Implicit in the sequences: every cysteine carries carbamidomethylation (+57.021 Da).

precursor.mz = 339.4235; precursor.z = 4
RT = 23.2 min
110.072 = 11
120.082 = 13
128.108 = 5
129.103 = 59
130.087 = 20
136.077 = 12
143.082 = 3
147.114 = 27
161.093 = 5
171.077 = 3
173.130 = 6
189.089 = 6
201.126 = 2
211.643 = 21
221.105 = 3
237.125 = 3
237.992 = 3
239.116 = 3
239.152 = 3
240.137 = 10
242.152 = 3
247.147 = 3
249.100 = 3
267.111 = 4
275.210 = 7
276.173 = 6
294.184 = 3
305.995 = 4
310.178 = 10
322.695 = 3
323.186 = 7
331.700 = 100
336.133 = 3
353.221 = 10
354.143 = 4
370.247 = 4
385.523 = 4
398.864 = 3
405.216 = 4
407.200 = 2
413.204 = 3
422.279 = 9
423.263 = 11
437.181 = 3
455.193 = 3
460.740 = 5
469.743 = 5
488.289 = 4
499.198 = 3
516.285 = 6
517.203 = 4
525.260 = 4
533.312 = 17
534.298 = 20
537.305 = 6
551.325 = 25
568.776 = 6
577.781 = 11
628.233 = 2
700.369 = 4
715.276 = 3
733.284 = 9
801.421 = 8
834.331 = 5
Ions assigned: 110.072 imm. H, 120.082 imm. F, 129.103 y1-18, 130.087 y1-17, 136.077 imm. Y, 147.114 y1, 173.130 a2, 201.126 b2, 211.643 y3(2+), 275.210 y2, 336.133 internal SEH-18, 354.143 internal SEH, 385.523 y9(3+), 422.279 y3, 455.193 internal TSEH, 460.740 y7-18(2+), 469.743 y7(2+), 525.260 y8-18(2+), 537.305 y4, 568.776 y9-18(2+), 577.781 y9(2+), 700.369 y5, 801.421 y6
Proposed sequence: VTSEHTYDFKK, probability 99%
PTMs: none; Monoisotopic mass: 1353.6565 Da; Explained intensity: 43%; Protein match: Ribonucleoside-diphosphate reductase large subunit (RRM1, P23921); Position in protein: 455-465; Taxon: Homo sapiens

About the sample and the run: The sample analysed here came from Homo sapiens. Frag. method: HCD.